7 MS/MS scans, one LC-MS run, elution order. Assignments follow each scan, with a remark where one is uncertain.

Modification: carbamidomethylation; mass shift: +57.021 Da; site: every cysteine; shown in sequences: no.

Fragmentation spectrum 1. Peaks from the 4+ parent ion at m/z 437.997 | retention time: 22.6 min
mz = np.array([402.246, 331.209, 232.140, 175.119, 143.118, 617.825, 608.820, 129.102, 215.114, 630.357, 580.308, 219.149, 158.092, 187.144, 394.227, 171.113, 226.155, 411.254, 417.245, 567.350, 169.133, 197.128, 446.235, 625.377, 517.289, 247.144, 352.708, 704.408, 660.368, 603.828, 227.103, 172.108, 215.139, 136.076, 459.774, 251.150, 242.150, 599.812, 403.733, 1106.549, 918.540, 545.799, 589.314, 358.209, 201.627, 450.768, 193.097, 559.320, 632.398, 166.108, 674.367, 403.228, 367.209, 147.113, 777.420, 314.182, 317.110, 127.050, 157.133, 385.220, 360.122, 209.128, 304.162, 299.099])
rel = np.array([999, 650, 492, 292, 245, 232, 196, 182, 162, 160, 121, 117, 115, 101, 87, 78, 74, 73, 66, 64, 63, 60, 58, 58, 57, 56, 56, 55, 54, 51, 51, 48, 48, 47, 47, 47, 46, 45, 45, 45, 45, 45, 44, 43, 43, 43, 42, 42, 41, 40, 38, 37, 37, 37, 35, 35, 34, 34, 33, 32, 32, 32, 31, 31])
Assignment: KPELVHTLN(+0.98)GSGLAVGR
Posterior probability: 98%
Calculated mass: 1747.9581 Da; Matched intensity: 74%
Explained peaks:
m/z 175.119: y1 +R
m/z 232.140: y2 +G
m/z 331.209: y3 +V
m/z 166.108: y3++
m/z 402.246: y4 +A
m/z 201.627: y4++
m/z 226.155: b2 +KP
m/z 567.350: b5 +ELV
m/z 704.408: b6 +H
m/z 352.708: b6++
m/z 403.228: b7++ +T
m/z 918.540: b8 +L
m/z 459.774: b8++
m/z 517.289: b9++ +N(+0.98)
m/z 545.799: b10++ +G
m/z 589.314: b11++ +S
m/z 617.825: b12++ +G
m/z 674.367: b13++ +L
m/z 158.092: y1-NH3
m/z 215.114: y2-NH3
m/z 314.182: y3-NH3
m/z 385.220: y4-NH3
m/z 209.128: b2-NH3
m/z 394.227: b7-H2O++
m/z 450.768: b8-H2O++
m/z 580.308: b11-H2O++
m/z 608.820: b12-H2O++
m/z 143.118: internal GL-CO
m/z 171.113: internal GL
m/z 187.144: internal TL-CO
m/z 197.128: internal TL-H2O
m/z 215.139: internal TL
m/z 227.103: internal PE
m/z 242.150: internal GLA
m/z 317.110: internal N(+0.98)GSG

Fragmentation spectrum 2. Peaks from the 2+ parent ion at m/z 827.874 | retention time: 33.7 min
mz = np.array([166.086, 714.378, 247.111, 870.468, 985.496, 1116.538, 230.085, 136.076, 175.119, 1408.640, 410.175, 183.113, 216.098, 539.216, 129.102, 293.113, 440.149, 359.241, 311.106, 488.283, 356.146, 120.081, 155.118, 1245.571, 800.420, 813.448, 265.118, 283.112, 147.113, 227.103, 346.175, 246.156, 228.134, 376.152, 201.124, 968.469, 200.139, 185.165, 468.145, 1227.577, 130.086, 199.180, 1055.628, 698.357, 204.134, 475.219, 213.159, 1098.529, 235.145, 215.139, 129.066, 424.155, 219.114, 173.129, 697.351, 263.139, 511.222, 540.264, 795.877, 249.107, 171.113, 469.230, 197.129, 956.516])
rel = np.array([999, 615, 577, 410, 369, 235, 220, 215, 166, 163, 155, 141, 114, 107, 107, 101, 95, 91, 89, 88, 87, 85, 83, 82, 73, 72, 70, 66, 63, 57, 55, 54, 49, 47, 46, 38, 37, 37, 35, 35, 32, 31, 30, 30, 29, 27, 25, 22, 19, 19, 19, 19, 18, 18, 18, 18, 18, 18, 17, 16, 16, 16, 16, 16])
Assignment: VM(+15.99)YEMN(+0.98)GVPEELAR
Posterior probability: 99%
Calculated mass: 1653.7378 Da; Matched intensity: 66%
Explained peaks:
m/z 175.119: y1 +R
m/z 246.156: y2 +A
m/z 359.241: y3 +L
m/z 488.283: y4 +E
m/z 714.378: y6 +PE
m/z 813.448: y7 +V
m/z 870.468: y8 +G
m/z 985.496: y9 +N(+0.98)
m/z 1116.538: y10 +M
m/z 1245.571: y11 +E
m/z 1408.640: y12 +Y
m/z 247.111: b2 +VM(+15.99)
m/z 410.175: b3 +Y
m/z 539.216: b4 +E
m/z 697.351: y6-NH3
m/z 968.469: y9-NH3
m/z 1098.529: y10-H2O
m/z 1227.577: y11-H2O
m/z 183.113: b2-CH4SO
m/z 346.175: b3-CH4SO
m/z 475.219: b4-CH4SO
m/z 219.114: a2
m/z 511.222: a4
m/z 795.877: p-CH4SO++
m/z 197.129: internal VP
m/z 227.103: internal PE
m/z 265.118: internal YE-CO
m/z 283.112: internal M(+15.99)Y-CO
m/z 293.113: internal YE
m/z 311.106: internal M(+15.99)Y
m/z 356.146: internal PEE
m/z 424.155: internal YEM
m/z 440.149: internal M(+15.99)YE
m/z 469.230: internal PEEL
m/z 540.264: internal PEELA
m/z 136.076: imm(Y)

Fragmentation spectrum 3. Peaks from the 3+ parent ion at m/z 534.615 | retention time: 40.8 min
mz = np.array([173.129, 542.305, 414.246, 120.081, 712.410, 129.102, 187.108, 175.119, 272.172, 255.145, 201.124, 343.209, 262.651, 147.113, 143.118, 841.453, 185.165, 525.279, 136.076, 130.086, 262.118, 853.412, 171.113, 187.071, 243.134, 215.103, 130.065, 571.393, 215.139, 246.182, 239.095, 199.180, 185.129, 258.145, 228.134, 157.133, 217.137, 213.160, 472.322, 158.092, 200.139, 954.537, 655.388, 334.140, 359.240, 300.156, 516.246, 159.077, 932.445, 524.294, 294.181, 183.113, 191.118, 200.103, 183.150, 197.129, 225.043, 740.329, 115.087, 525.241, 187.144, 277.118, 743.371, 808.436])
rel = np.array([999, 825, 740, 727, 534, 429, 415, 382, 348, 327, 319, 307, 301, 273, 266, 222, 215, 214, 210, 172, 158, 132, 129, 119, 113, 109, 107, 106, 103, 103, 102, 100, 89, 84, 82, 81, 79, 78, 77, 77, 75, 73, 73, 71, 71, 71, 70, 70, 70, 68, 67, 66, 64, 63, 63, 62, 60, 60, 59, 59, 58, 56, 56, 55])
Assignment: SLGQFN(+0.98)LEGIQAAPR
Posterior probability: 60%
Not ruled out: SLGQ(+0.98)FNLEGIQAAPR [35%]
Localization is not certain.
Explained peaks, assuming the first:
m/z 175.119: y1 +R
m/z 272.172: y2 +P
m/z 343.209: y3 +A
m/z 414.246: y4 +A
m/z 542.305: y5 +Q
m/z 655.388: y6 +I
m/z 712.410: y7 +G
m/z 841.453: y8 +E
m/z 954.537: y9 +L
m/z 201.124: b2 +SL
m/z 258.145: b3 +G
m/z 158.092: y1-NH3
m/z 255.145: y2-NH3
m/z 525.279: y5-NH3
m/z 183.113: b2-H2O
m/z 516.246: b5-NH3
m/z 743.371: b7-H2O
m/z 173.129: a2
m/z 143.118: internal LG-CO
m/z 159.077: internal EG-CO
m/z 171.113: internal LG
m/z 187.071: internal EG
m/z 200.103: internal QA
m/z 215.139: internal LE-CO
m/z 243.134: internal LE
m/z 300.156: internal LEG
m/z 120.081: imm(F)

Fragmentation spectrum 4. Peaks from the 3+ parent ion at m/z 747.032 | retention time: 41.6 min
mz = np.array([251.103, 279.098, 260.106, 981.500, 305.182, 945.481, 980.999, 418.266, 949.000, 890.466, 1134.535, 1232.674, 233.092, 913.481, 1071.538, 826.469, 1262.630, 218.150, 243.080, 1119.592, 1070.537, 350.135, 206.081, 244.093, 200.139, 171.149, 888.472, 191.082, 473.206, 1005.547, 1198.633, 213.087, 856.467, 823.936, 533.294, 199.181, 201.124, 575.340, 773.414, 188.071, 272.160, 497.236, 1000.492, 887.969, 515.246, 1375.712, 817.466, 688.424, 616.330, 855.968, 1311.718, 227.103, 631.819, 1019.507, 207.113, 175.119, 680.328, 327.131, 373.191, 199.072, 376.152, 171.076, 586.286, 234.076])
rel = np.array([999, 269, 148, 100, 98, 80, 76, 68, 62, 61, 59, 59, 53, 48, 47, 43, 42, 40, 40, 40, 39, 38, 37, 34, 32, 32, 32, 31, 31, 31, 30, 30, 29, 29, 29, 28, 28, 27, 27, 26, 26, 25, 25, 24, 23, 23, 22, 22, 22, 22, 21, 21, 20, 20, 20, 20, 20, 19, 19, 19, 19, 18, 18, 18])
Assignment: DYAN(+0.98)GATGLLKDEPLM(+15.99)DISAK
Posterior probability: 90%
Calculated mass: 2238.0726 Da; Matched intensity: 76%
Explained peaks:
m/z 218.150: y2 +AK
m/z 305.182: y3 +S
m/z 418.266: y4 +I
m/z 533.294: y5 +D
m/z 680.328: y6 +M(+15.99)
m/z 890.466: y8 +PL
m/z 1019.507: y9 +E
m/z 1134.535: y10 +D
m/z 1262.630: y11 +K
m/z 631.819: y11++
m/z 1375.712: y12 +L
m/z 773.414: y14++ +GL
m/z 823.936: y15++ +T
m/z 887.969: y17++ +GA
m/z 945.481: y18++ +N(+0.98)
m/z 980.999: y19++ +A
m/z 279.098: b2 +DY
m/z 350.135: b3 +A
m/z 200.139: y2-H2O
m/z 201.124: y2-NH3
m/z 616.330: y6-CH4SO
m/z 826.469: y8-CH4SO
m/z 1070.537: y10-CH4SO
m/z 1198.633: y11-CH4SO
m/z 1311.718: y12-CH4SO
m/z 855.968: y17-CH4SO++
m/z 913.481: y18-CH4SO++
m/z 949.000: y19-CH4SO++
m/z 251.103: a2
m/z 227.103: internal EP
m/z 244.093: internal AN(+0.98)G
m/z 272.160: internal TGL
m/z 376.152: internal LM(+15.99)D
m/z 473.206: internal PLM(+15.99)D
m/z 856.467: y17-CH4SO++ isotope
m/z 888.472: y17++ isotope
m/z 981.500: y19++ isotope
m/z 1071.538: y10-CH4SO isotope

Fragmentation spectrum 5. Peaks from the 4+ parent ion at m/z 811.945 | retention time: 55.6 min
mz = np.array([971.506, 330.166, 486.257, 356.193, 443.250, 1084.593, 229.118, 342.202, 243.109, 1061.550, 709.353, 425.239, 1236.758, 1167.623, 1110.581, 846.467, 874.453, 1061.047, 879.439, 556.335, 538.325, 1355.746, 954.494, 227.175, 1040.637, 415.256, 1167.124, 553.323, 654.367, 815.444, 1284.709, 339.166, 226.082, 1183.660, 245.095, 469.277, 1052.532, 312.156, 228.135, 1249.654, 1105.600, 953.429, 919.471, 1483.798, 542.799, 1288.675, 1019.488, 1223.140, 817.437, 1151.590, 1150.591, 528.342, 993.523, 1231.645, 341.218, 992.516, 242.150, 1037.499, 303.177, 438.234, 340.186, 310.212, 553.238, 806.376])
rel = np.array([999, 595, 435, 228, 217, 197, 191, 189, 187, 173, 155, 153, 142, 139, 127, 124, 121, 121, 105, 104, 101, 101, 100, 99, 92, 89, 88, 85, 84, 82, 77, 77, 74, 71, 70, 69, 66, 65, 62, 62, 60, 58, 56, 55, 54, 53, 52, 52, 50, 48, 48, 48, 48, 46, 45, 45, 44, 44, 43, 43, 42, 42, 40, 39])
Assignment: TLDLLLNQLVNVASEHQATVLPGYTHLQR with an M+1 precursor
Posterior probability: 90%
Not ruled out: TLDLLLNQ(+0.98)LVNVASEHQATVLPGYTHLQR [5%]
Deamidation and a 13C precursor both add about 1 Da.
Calculated mass: 3242.7412 Da; Matched intensity: 76%
Explained peaks, assuming the first:
m/z 303.177: y2 +QR
m/z 553.323: y4 +HL
m/z 654.367: y5 +T
m/z 817.437: y6 +Y
m/z 874.453: y7 +G
m/z 971.506: y8 +P
m/z 486.257: y8++
m/z 1084.593: y9 +L
m/z 542.799: y9++
m/z 1183.660: y10 +V
m/z 1284.709: y11 +T
m/z 1355.746: y12 +A
m/z 1483.798: y13 +Q
m/z 954.494: y17++
m/z 1061.047: y19++ +NV
m/z 1110.581: y20++ +V
m/z 1167.124: y21++ +L
m/z 330.166: b3 +TLD
m/z 443.250: b4 +L
m/z 556.335: b5 +L
m/z 1052.532: y19-NH3++
m/z 312.156: b3-H2O
m/z 425.239: b4-H2O
m/z 538.325: b5-H2O
m/z 415.256: a4
m/z 528.342: a5
m/z 227.175: internal LL
m/z 228.135: internal LN
m/z 229.118: internal LD
m/z 242.150: internal QL
m/z 243.109: internal NQ
m/z 310.212: internal VLP
m/z 341.218: internal LLN
m/z 342.202: internal LDL
m/z 356.193: internal LNQ
m/z 469.277: internal LLNQ
m/z 1061.550: y19++ isotope
m/z 1167.623: y21++ isotope

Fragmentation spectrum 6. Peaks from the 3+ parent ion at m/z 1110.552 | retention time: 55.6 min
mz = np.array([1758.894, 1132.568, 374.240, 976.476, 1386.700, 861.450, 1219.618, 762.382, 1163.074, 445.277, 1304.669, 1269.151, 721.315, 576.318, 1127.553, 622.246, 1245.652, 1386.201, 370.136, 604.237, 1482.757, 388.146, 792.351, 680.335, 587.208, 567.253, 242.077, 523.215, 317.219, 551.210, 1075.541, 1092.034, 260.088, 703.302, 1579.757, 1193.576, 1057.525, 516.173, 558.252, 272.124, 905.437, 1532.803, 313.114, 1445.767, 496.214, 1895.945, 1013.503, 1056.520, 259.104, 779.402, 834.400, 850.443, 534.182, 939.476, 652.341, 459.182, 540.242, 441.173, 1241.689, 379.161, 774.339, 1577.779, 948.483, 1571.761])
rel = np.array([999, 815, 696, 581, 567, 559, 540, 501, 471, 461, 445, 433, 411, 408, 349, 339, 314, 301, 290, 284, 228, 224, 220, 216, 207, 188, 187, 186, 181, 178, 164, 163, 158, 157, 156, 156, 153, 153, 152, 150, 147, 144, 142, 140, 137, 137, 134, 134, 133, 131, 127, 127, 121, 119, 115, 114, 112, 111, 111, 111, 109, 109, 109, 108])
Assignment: AVN(+0.98)GSQYAVLAAASEHPESSLIGVDVGEMAGLGK with an M+1 precursor
Posterior probability: 85%
Calculated mass: 3327.6293 Da; Matched intensity: 72%
Explained peaks:
m/z 317.219: y3 +LGK
m/z 374.240: y4 +G
m/z 445.277: y5 +A
m/z 576.318: y6 +M
m/z 762.382: y8 +GE
m/z 861.450: y9 +V
m/z 976.476: y10 +D
m/z 1132.568: y12 +GV
m/z 1245.652: y13 +I
m/z 1445.767: y15 +SL
m/z 1532.803: y16 +S
m/z 1758.894: y18 +PE
m/z 1895.945: y19 +H
m/z 948.483: y19++
m/z 1056.520: y21++ +SE
m/z 1092.034: y22++ +A
m/z 1163.074: y24++ +AA
m/z 1219.618: y25++ +L
m/z 1269.151: y26++ +V
m/z 1386.201: y28++ +YA
m/z 1579.757: y32++
m/z 558.252: b6
m/z 721.315: b7 +Y
m/z 792.351: b8 +A
m/z 1075.541: b11 +VLA
m/z 834.400: b17++
m/z 1127.553: b23++
m/z 939.476: y19-H2O++
m/z 540.242: b6-H2O
m/z 703.302: b7-H2O
m/z 774.339: b8-H2O
m/z 1057.525: b11-H2O
m/z 242.077: internal N(+0.98)GS-H2O
m/z 260.088: internal N(+0.98)GS
m/z 272.124: internal VN(+0.98)G
m/z 379.161: internal SQY
m/z 388.146: internal N(+0.98)GSQ
m/z 1386.700: y28++ isotope

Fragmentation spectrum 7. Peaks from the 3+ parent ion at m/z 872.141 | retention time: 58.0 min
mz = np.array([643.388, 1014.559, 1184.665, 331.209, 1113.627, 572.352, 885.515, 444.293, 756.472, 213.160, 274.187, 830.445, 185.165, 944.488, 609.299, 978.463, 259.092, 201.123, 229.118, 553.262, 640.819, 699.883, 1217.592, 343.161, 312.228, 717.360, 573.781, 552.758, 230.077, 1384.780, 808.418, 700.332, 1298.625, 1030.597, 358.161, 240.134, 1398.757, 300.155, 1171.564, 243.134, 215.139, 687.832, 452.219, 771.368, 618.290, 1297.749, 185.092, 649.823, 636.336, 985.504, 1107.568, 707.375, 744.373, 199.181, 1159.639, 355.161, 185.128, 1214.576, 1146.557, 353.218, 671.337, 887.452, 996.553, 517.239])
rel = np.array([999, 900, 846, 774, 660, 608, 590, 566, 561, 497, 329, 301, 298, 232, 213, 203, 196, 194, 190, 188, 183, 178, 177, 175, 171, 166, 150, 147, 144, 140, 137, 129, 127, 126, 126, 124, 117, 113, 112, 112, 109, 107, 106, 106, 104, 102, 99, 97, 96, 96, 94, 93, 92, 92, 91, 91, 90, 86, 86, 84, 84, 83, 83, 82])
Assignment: IVVCSTGIGGPSTSIAVEELAQLGVR with an M+1 precursor
Posterior probability: 99%
Calculated mass: 2612.3844 Da; Matched intensity: 71%
Explained peaks:
m/z 274.187: y2 +VR
m/z 331.209: y3 +G
m/z 444.293: y4 +L
m/z 572.352: y5 +Q
m/z 643.388: y6 +A
m/z 756.472: y7 +L
m/z 885.515: y8 +E
m/z 1014.559: y9 +E
m/z 1113.627: y10 +V
m/z 1184.665: y11 +A
m/z 1297.749: y12 +I
m/z 1384.780: y13 +S
m/z 213.160: b2 +IV
m/z 312.228: b3 +V
m/z 717.360: b7
m/z 830.445: b8 +I
m/z 944.488: b10 +GG
m/z 996.553: y9-H2O
m/z 185.165: a2
m/z 185.092: internal PS
m/z 185.128: internal IA
m/z 201.123: internal SI
m/z 215.139: internal EL-CO
m/z 229.118: internal VE
m/z 243.134: internal EL
m/z 259.092: internal EE
m/z 300.155: internal AVE
m/z 343.161: internal GPST
m/z 358.161: internal VEE

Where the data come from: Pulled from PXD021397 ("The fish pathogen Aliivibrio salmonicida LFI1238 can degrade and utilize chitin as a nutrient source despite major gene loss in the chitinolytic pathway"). Organism: Aliivibrio salmonicida LFI1238. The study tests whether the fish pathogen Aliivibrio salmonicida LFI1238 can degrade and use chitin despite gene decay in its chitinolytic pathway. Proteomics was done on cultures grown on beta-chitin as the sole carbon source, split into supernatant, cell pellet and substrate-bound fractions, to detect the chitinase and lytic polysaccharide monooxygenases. The sample: strain: LFI1238; medium: minimal medium with 1% beta-chitin as sole carbon source; time: mid-exponential phase. The digest was prepared with trypsin. Spectra from Q Exactive, fragmentation method HCD.